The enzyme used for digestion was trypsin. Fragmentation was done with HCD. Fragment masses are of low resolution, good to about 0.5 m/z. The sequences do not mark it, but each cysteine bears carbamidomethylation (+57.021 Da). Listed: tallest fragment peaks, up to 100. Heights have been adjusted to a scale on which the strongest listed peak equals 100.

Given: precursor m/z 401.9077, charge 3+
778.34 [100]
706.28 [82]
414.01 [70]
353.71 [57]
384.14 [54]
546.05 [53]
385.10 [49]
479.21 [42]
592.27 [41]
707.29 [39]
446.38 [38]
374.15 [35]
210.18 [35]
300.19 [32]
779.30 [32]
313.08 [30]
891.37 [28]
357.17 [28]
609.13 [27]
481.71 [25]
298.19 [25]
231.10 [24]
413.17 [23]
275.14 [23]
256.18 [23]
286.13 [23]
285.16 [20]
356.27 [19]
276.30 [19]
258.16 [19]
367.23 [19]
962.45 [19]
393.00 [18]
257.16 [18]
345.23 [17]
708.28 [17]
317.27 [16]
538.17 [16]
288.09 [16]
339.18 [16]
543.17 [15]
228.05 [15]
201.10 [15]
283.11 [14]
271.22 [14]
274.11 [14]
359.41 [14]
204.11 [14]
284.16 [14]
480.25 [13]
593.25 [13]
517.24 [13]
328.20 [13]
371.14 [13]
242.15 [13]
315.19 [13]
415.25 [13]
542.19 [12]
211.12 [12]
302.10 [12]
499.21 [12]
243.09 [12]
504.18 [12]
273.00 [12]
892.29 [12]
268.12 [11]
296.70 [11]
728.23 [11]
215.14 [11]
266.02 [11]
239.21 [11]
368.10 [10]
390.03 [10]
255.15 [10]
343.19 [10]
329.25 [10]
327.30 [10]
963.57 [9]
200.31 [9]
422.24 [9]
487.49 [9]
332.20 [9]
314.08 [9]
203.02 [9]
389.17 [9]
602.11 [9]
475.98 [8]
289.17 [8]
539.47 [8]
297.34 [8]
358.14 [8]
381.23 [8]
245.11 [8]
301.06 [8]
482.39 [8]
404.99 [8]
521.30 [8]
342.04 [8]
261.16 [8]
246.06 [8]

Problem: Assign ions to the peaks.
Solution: b3 = 242.15; y2 = 275.14; b4 = 313.08; y3 = 422.24; y8^2 = 446.38; y4 = 479.21; y4 13C = 480.25; y9^2 = 481.71; y10^2 = 517.24; y11^2 = 546.05; y5 = 592.27; y5 13C = 593.25; y7 = 778.34; y7 13C = 779.30; y8 = 891.37; y8 13C = 892.29; y9 = 962.45; y9 13C = 963.57

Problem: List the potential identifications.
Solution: IGAALADLGFKK [99%]

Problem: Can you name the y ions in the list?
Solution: y2, y3, y4, y5, y7, y8, y9, y10 and y11.

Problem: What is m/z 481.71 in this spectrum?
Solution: m/z 481.71 = y9^2; the last 9 residues (ALADLGFKK), charge 2+.

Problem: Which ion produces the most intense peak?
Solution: m/z 778.34: y7, the last 7 residues (ADLGFKK), charge 1+.